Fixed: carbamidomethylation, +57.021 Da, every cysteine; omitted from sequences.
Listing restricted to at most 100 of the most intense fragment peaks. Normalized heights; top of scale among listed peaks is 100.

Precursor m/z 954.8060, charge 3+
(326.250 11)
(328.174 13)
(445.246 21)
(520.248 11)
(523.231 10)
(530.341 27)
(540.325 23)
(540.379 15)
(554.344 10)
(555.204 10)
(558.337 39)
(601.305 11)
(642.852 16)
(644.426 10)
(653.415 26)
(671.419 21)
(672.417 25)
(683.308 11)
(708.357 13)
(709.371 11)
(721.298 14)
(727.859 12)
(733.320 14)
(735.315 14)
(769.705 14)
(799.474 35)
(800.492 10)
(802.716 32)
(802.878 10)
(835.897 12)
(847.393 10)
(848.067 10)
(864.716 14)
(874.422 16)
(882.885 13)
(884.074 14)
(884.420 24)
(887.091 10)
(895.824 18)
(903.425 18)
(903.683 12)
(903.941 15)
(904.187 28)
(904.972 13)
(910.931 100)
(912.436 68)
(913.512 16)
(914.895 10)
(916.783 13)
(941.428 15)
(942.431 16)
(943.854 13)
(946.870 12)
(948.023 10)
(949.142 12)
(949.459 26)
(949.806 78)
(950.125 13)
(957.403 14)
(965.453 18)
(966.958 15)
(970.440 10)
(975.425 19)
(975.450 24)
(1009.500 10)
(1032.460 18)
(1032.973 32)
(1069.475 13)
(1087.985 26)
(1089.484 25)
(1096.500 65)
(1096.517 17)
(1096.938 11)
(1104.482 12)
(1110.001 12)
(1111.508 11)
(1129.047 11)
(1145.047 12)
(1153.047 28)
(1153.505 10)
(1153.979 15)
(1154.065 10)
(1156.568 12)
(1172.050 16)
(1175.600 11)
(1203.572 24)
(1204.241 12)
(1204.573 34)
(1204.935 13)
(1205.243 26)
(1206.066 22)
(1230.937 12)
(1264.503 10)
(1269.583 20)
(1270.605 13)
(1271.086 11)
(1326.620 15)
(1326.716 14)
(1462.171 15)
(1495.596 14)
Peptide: VLIMTLQNEPPTLEVCAEDRDQYK (very likely)
Mods: only the fixed ones
Theoretical neutral mass: 2861.3939 Da
Intensity explained: 29%
Bond coverage: 7 of 23
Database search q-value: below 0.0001
Precursor neutral mass: 2861.396 Da
Order taken from the database: V1-M4, P10-D19, R20-K24
Peak annotations:
m/z 530.341: a5
m/z 540.325: b5-H2O
m/z 558.337: b5
m/z 653.415: b6-H2O
m/z 671.419: b6
m/z 709.371: y5
m/z 799.474: b7
m/z 910.931: y15^2
m/z 913.512: b8
m/z 949.142: prec-NH3^3
m/z 975.450: y16^2
m/z 1032.460: y17^2
m/z 1087.985: y18-NH3^2
m/z 1096.500: y18^2
m/z 1153.047: y19^2
m/z 1203.572: y20^2
m/z 1204.573: b21-NH3^2

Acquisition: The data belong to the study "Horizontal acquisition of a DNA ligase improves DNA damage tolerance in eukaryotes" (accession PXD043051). The sample is from Adineta vaga. The peptides come from proteins digested with trypsin. The mass spectrometer was timsTOF Pro.